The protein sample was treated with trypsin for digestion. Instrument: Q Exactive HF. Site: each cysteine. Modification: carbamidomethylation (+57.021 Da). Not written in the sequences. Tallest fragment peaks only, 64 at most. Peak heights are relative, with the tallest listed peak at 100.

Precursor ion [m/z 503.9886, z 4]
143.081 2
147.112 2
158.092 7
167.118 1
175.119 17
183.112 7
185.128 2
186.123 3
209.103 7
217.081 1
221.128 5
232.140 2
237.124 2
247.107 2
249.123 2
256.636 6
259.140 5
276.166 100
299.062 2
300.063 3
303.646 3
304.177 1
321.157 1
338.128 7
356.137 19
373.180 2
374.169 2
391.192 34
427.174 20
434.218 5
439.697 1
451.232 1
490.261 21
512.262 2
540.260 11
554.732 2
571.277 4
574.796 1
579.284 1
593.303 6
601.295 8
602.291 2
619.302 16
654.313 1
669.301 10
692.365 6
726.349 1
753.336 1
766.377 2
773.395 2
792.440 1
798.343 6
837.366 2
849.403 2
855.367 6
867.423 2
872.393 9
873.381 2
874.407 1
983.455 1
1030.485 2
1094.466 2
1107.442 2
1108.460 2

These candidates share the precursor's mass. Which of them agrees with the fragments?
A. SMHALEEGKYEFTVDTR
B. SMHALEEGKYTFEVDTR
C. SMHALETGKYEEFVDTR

Answer: B

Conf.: almost certain
Interpreted peaks: 158.092 y1-NH3 | 175.119 y1 | 185.128 internal-AL | 186.123 internal-GK | 209.103 internal-HA | 217.081 internal-DT | 221.128 internal-TF-CO | 237.124 y4-NH3++ | 249.123 internal-TF | 259.140 y2-NH3 | 276.166 y2 | 338.128 b3-H2O | 356.137 b3 | 373.180 y3-H2O | 374.169 y3-NH3 | 391.192 y3 | 427.174 b4 | 434.218 y7++ | 451.232 internal-HALE | 490.261 y4 | 512.262 a5 | 540.260 b5 | 571.277 y9-NH3++ | 601.295 y5-H2O | 619.302 y5 | 669.301 b6 | 753.336 b13-H2O++ | 766.377 y6 | 798.343 b7 | 837.366 b8-H2O | 849.403 y7-H2O | 855.367 b8 | 867.423 y7 | 983.455 b9 | 1030.485 y8